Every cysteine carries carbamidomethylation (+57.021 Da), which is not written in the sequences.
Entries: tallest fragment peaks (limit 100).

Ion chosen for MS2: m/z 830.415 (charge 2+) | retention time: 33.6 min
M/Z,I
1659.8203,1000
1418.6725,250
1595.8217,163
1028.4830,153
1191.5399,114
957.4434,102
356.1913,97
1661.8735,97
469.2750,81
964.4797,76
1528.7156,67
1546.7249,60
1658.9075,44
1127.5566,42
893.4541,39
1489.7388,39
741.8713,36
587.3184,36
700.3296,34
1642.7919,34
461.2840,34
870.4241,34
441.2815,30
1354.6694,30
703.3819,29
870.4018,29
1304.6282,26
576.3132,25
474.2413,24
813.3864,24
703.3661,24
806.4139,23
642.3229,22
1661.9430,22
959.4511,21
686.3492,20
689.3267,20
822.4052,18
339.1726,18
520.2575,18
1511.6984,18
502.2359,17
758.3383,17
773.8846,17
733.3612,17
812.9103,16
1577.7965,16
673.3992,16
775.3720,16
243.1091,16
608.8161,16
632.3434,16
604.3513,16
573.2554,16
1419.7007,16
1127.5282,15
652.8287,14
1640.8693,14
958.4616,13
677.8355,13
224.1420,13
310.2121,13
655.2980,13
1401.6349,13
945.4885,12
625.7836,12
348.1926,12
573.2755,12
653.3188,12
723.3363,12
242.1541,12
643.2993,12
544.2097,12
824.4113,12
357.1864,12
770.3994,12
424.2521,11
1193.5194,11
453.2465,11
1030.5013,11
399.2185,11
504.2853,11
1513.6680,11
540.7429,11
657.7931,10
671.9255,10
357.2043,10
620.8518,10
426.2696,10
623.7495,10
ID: IQNLYASFM[Oxidation]DTGKR
Posterior probability: 0.99
Other contenders: -
Calculated monoisotopic mass: 1658.8086 Da; Matched intensity: 65%; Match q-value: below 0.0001; Neutral mass: 1658.815 Da
Fragment matches: b2-H2O 224.1420 | b2 242.1541 | b3-NH3 339.1726 | int(LYA) 348.1926 | b3 356.1913 | a4 441.2815 | y4 461.2840 | b4 469.2750 | y5 576.3132 | b5 632.3434 | y11++ 652.8287 | b6-NH3 686.3492 | b6 703.3819 | y6 723.3363 | y13-CH4SO++ 741.8713 | y13++ 773.8846 | y7-CH4SO 806.4139 | y7 870.4241 | y8 957.4434 | y9-CH4SO 964.4797 | y9 1028.4830 | y10 1191.5399 | y11 1304.6282 | y12-CH4SO 1354.6694 | y12-NH3 1401.6349 | y12 1418.6725 | y13-H2O 1528.7156 | y13 1546.7249 | prec 1659.8203

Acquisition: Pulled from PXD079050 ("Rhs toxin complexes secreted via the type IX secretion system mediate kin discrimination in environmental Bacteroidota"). Source organism: Chryseobacterium nematophagum. Sample conditions: material: culture supernatant (secreted proteins); time: overnight culture; extract: TCA precipitation. The peptides result from digestion with trypsin. These spectra were measured on timsTOF HT.